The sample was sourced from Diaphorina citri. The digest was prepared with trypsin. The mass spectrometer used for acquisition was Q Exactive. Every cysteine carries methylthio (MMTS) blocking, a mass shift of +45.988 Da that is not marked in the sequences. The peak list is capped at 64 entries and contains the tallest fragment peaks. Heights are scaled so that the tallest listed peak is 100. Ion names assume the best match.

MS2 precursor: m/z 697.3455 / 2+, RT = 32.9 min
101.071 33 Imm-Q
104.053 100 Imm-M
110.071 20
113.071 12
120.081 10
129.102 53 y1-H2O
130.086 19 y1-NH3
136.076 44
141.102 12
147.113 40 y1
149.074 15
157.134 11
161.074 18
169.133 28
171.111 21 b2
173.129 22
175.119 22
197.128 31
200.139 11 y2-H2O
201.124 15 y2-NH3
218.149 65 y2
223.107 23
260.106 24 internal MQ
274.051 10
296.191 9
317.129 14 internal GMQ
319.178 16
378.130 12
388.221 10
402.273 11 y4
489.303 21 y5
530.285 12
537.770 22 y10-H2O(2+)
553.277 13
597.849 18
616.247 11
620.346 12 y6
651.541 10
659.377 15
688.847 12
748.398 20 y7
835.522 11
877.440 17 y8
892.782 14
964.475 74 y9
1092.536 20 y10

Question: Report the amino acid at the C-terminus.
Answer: Residue: lysine (K).

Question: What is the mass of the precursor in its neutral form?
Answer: Computed: 1392.676 Da. Method: (m/z − 1.00728) × 2.

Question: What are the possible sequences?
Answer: LGMQSEQMSAIAK
Match probability: 99%

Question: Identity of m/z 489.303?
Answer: What appears at m/z 489.303 is y5, namely the last 5 residues (SAIAK), charge 1+.

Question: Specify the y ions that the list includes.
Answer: y1, y2, y4, y5, y6, y7, y8, y9 and y10.

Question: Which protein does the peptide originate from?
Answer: LOW QUALITY PROTEIN: laminin subunit gamma-1 (LOC103508584, A0A3Q0IWC8), residues 1236 to 1248.

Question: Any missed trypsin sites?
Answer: No missed cleavages.